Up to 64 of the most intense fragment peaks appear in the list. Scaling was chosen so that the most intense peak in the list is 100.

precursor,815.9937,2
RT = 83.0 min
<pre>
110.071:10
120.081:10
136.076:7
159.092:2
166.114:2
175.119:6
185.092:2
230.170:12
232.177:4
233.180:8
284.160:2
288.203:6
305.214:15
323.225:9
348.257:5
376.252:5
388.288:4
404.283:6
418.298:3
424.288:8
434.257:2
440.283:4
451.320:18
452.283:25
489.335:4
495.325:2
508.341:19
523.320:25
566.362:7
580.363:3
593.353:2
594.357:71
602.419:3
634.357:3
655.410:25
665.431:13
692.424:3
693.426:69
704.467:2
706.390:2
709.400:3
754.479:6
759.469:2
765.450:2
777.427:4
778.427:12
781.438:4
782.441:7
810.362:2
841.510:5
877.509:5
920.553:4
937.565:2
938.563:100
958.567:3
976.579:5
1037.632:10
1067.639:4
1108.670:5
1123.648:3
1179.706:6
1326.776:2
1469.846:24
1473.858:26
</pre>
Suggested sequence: (tmtpro)-FAAVPSVFGK(tmtpro), probability 0.99
Chemical formula: C66[13C]14H125N13[15N]4O18
Theoretical neutral mass: 1629.9740 Da
Precursor mass error: -0.7 ppm
Organism: Rattus norvegicus
Observed mass: 1629.973 Da
Annotated peaks:
<pre>
110.071:10 = none
120.081:10 = immonium F
136.076:7 = none
159.092:2 = none
166.114:2 = none
175.119:6 = none
185.092:2 = int PS
230.170:12 = none
232.177:4 = none
233.180:8 = none
284.160:2 = int VPS
288.203:6 = none
305.214:15 = tag ion
323.225:9 = none
348.257:5 = none
376.252:5 = none
388.288:4 = none
404.283:6 = none
418.298:3 = none
424.288:8 = a1
434.257:2 = none
440.283:4 = none
451.320:18 = y1
452.283:25 = b1
489.335:4 = none
495.325:2 = a2
508.341:19 = y2
523.320:25 = b2
566.362:7 = a3
580.363:3 = none
593.353:2 = none
594.357:71 = b3
602.419:3 = none
634.357:3 = none
655.410:25 = y3
665.431:13 = a4
692.424:3 = none
693.426:69 = b4
704.467:2 = none
706.390:2 = none
709.400:3 = none
754.479:6 = y4
759.469:2 = none
765.450:2 = none
777.427:4 = none
778.427:12 = none
781.438:4 = none
782.441:7 = none
810.362:2 = none
841.510:5 = y5
877.509:5 = b6
920.553:4 = y6-H2O
937.565:2 = none
938.563:100 = y6
958.567:3 = b7-H2O
976.579:5 = b7
1037.632:10 = y7
1067.639:4 = none
1108.670:5 = y8
1123.648:3 = b8
1179.706:6 = y9
1326.776:2 = none
1469.846:24 = none
1473.858:26 = none
</pre>

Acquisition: The specimen is from Rattus norvegicus. The sample: material: hippocampus; time: aged (70 weeks old at start); tmt mix: ethanol gavage and water gavage rats; fraction: 24. Digested with trypsin. Instrument for these spectra: Q Exactive HF.